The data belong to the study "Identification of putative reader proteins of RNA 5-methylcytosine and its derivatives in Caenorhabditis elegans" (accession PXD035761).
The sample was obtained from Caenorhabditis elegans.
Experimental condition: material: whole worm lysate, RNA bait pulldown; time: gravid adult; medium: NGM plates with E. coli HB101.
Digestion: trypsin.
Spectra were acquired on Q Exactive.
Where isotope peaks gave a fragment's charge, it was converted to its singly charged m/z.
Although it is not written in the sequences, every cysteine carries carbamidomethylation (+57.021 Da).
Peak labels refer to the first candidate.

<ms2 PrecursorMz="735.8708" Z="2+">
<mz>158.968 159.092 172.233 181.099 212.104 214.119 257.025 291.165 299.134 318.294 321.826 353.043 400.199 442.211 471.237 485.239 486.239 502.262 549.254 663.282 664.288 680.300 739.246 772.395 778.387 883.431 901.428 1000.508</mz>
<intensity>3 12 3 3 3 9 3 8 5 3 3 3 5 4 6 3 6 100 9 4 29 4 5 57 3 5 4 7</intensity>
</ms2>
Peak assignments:
- y7, 772.395
- y9 +VE, 1000.508
- b2 +VN, 214.119
- b3 +W, 400.199
- b4 +A, 471.237
- y8-18, 883.431
- b7-18, 778.387
- WAVE internal, 486.239
- Imm-W, 159.092
Peptide candidates:
  VNWAVEPGQQQSK [0.90]
Monoisotopic mass: 1469.7263 Da
Share of listed intensity explained: 36%
Species: Caenorhabditis elegans
Neutral mass: 1469.727 Da
Stretches of unproven order: V1-N2, V5-E6, P7-K13